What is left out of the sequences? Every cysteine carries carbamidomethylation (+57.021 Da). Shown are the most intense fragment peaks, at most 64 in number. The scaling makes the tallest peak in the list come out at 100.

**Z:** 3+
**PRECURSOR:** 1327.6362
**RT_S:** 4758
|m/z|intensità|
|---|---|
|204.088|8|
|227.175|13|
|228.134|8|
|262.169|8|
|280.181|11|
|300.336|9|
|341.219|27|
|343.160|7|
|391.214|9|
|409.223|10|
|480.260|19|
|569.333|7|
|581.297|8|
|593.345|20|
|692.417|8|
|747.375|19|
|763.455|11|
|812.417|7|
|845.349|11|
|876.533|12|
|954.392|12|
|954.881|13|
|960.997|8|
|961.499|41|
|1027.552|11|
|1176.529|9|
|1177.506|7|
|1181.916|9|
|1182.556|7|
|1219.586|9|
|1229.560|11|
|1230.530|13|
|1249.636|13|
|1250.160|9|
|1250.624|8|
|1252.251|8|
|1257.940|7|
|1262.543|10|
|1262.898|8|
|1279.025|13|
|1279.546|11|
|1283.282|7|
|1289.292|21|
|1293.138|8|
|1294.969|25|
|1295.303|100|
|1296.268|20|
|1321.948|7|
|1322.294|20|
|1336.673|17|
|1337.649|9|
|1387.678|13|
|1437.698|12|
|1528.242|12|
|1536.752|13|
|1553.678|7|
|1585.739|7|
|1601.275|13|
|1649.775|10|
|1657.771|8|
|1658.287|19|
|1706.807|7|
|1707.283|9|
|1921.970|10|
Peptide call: IINLDNES[Phospho]QTTSSSNNEK[Label:2H(4)]PGEQEK[Label:2H(4)]EEDIAVLAEEK[Label:2H(4)] [0.70] / IINLDNESQT[Phospho]TSSSNNEK[Label:2H(4)]PGEQEK[Label:2H(4)]EEDIAVLAEEK[Label:2H(4)] [0.10] / IINLDNESQTT[Phospho]SSSNNEK[Label:2H(4)]PGEQEK[Label:2H(4)]EEDIAVLAEEK[Label:2H(4)] [0.10]
Species: Homo sapiens | Neutral mass: 3979.887 Da
Identified fragments (first sequence): y2 at 280.181, y3 at 409.223, y4 at 480.260, y5 at 593.345, y6 at 692.417, y7 at 763.455, y8 at 876.533, y11 at 1249.636, y17 at 1921.970, y17(2+) at 961.499, y18(2+) at 1027.552, y23(2+) at 1293.138, y24(2+) at 1336.673, y26(2+) at 1437.698, y29(2+) at 1649.775, y30(2+) at 1706.807, y33(3+) at 1252.251, b2 at 227.175, b3 at 341.219, b5 at 569.333, b7 at 812.417, y2-H2O at 262.169, y3-H2O at 391.214, y30-H3PO4(2+) at 1657.771, p-H3PO4(3+) at 1294.969, p-NH3(3+) at 1321.948, internal NLD at 343.160, p-H3PO4(3+) 13C at 1295.303, p-NH3(3+) 13C at 1322.294

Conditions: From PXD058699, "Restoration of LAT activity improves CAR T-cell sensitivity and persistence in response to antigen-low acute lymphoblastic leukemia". Material from Homo sapiens was analysed. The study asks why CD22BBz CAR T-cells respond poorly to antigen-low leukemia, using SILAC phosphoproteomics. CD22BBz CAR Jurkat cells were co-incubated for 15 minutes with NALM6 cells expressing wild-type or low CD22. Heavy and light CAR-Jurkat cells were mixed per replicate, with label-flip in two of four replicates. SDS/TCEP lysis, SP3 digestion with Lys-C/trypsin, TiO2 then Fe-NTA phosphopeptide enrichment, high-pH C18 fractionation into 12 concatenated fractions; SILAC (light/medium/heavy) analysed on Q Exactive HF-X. Sample conditions: strain: Jurkat (CD22BBz CAR clone) co-incubated with NALM6; material: cells; time: 15 min co-incubation; extract: phosphopeptides (TiO2 and Fe-NTA enrichment); fraction: high pH fraction 6. Proteins were subjected to digestion with trypsin. MS instrument: Q Exactive HF-X | fragmentation: HCD.